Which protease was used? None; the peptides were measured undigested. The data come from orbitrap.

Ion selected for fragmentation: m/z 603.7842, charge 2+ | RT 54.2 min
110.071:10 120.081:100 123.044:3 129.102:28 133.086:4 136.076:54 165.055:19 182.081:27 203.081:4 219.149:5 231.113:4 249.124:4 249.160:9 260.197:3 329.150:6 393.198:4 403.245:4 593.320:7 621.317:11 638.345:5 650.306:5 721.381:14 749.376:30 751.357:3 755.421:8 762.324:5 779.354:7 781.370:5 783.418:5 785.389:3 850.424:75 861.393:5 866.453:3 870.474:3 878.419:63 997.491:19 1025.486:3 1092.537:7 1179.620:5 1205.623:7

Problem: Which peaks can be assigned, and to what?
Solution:
182.081: y1
329.150: y2
403.245: b3
621.317: b5
749.376: b6
878.419: b7
1025.486: b8
861.393: b7-NH3
219.149: a2
593.320: a5
721.381: a6
850.424: a7
997.491: a8
120.081: imm F
136.076: imm Y

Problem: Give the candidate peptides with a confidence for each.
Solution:
1. VFRSMQEFY (0.99)

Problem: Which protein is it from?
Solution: Adenosine deaminase 2 (ADA2, Q9NZK5), residues 228 to 236.

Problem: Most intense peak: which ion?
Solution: That peak, m/z 120.081, is imm F: the immonium ion of phenylalanine.

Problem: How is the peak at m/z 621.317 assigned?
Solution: m/z 621.317 = b5; the first 5 residues (VFRSM), charge 1+.

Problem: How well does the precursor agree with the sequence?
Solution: Theoretical m/z 603.7842; mass error -0.1 ppm.